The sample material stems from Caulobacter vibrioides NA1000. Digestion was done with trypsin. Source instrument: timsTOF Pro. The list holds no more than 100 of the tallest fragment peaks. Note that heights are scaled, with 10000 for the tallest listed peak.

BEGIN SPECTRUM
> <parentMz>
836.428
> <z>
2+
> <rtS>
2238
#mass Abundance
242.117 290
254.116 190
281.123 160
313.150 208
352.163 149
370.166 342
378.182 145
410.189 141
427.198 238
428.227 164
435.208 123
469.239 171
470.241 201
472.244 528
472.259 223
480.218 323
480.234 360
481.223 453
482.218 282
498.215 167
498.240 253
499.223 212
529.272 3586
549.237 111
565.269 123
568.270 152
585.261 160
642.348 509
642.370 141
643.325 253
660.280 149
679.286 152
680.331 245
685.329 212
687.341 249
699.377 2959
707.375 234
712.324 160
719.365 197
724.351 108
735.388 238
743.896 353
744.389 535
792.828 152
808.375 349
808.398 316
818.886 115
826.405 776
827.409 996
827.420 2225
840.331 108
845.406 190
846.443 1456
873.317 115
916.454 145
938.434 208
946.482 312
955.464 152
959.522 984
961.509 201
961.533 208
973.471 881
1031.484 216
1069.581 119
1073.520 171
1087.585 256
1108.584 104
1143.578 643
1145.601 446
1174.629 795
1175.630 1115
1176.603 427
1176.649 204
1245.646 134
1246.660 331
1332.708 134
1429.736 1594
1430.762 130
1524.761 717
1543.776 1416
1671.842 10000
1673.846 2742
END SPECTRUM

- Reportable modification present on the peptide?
  No modifications to list.

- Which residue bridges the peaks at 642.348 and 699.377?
  Peak-to-peak difference 57.029; matches glycine (G), residue mass 57.021.

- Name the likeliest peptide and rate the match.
  GAGGPSASQLFGIGPAER - 0.99

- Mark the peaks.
  1671.842 p, 529.272 y5, 699.377 y7, 827.420 p-H2O++, 1429.736 y14, 846.443 y8, 1543.776 y16, 1175.630 y11 iso1, 959.522 y9, 973.471 b11, 1174.629 y11, 826.405 b10, 1143.578 b13, 472.244 y4, 642.348 y6, 743.896 y15++, 480.218 b7-H2O, 808.398 b10-H2O, 1087.585 y10, 498.240 b7, 427.198 b6, 313.150 GPSA internal, 585.261 b8, 955.464 b11-H2O, 1245.646 y12, 1332.708 y13, 1069.581 y10-H2O

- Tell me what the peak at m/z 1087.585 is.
  The peak at m/z 1087.585 is the ion y10, which here means the last 10 residues (QLFGIGPAER), charge 1+.

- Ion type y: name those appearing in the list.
  y4, y5, y6, y7, y8, y9, y10, y11, y12, y13, y14, y15 and y16.

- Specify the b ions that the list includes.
  b6, b7, b8, b10, b11 and b13.

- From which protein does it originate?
  Flagellar hook-associated protein 1 (flaN, A0A0H3C503), residues 535 to 552.